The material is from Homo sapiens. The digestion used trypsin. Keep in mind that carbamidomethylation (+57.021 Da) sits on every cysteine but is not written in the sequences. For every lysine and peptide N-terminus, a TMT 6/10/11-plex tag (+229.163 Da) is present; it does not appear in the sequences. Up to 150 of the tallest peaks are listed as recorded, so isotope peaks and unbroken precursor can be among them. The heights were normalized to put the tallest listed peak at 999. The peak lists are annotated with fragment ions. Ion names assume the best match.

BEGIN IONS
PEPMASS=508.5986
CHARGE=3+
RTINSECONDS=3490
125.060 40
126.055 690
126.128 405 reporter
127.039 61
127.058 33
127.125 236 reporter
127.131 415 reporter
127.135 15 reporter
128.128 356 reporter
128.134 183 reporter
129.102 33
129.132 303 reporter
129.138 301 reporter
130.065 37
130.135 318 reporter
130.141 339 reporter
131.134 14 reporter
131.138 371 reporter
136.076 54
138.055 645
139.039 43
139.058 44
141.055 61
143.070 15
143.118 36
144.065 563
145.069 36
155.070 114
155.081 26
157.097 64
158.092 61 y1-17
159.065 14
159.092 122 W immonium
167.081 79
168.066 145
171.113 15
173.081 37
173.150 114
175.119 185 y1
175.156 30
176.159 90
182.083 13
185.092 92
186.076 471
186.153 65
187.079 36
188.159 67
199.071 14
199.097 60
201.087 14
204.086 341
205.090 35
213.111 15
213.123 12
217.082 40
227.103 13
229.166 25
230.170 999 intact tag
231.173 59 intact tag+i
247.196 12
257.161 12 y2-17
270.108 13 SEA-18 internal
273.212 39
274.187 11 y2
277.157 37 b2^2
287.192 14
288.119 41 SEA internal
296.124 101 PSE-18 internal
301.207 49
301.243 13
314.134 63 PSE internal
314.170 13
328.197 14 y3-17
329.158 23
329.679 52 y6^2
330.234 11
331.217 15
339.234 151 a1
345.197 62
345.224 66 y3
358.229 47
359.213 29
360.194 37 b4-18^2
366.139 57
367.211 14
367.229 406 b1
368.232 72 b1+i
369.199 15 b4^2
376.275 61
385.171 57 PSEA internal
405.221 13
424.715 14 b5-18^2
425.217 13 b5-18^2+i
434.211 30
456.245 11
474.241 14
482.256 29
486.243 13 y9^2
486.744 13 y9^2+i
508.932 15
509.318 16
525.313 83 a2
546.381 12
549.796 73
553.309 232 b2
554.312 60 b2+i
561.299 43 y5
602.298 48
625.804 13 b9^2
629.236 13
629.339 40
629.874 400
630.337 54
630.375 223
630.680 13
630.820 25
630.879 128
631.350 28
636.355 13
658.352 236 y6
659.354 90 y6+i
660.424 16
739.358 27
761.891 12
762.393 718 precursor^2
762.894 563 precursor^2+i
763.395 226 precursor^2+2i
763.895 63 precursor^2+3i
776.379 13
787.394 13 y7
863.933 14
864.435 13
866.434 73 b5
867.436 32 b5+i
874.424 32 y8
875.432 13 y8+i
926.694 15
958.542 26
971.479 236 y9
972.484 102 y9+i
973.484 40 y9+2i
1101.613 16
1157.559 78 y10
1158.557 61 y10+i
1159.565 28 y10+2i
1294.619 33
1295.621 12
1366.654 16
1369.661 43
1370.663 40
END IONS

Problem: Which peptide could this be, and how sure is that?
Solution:
#1 HWPSEPSEAVR [very strong]

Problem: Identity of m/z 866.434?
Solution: Peak at m/z 866.434, assigned b5: the first 5 residues (HWPSE), charge 1+.

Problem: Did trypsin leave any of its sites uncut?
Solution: Count: 0.